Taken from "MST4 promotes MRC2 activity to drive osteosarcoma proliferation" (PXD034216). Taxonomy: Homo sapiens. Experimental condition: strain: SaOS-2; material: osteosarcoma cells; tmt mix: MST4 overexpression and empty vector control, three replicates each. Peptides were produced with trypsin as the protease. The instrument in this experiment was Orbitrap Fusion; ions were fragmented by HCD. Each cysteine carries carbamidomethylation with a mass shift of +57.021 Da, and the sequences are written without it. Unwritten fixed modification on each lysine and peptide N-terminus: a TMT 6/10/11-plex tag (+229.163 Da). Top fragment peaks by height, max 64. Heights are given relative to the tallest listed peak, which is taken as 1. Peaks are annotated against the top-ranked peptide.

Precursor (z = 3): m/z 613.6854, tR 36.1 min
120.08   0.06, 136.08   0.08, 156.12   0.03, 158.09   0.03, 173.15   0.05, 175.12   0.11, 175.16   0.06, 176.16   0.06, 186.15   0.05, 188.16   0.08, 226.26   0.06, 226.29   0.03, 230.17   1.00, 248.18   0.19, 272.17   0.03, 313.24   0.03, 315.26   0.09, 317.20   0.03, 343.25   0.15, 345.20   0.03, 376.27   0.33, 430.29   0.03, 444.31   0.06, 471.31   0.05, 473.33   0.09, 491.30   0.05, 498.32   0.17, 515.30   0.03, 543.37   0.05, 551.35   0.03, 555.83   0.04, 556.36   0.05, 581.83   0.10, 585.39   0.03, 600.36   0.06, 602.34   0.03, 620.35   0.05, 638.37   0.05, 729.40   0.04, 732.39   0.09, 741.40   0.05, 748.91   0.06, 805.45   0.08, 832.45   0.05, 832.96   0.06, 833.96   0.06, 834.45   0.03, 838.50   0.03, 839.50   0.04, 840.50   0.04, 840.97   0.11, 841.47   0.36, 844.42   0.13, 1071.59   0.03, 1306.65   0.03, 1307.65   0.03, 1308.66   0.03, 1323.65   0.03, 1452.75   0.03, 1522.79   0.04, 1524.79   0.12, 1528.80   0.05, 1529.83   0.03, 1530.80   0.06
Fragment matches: 230.17 tag ion; 376.27 y1; 498.32 y4²⁺; 343.25 b1; 844.42 b5; 732.39 b8²⁺; 315.26 a1; 120.08 F immonium; 748.91 y8²⁺; 600.36 b3; 491.30 y2; 638.37 y3; 620.35 y6²⁺; 471.31 b2; 729.40 b4; 555.83 y5²⁺; 602.34 int. EDK
Proposed peptides: {"LQEEDKFDK": 0.99}
Mods: only the fixed ones
Molecular formula: C74[13C]12H138N15[15N]3O25
Error: -2.7 ppm
Intensity explained: 46%
Backbone bonds with an ion: 8 of 8
Protein: Probable ATP-dependent RNA helicase DDX10 (DDX10, Q13206)
Species: Homo sapiens
Precursor neutral mass: 1838.034 Da
Order taken from the database: none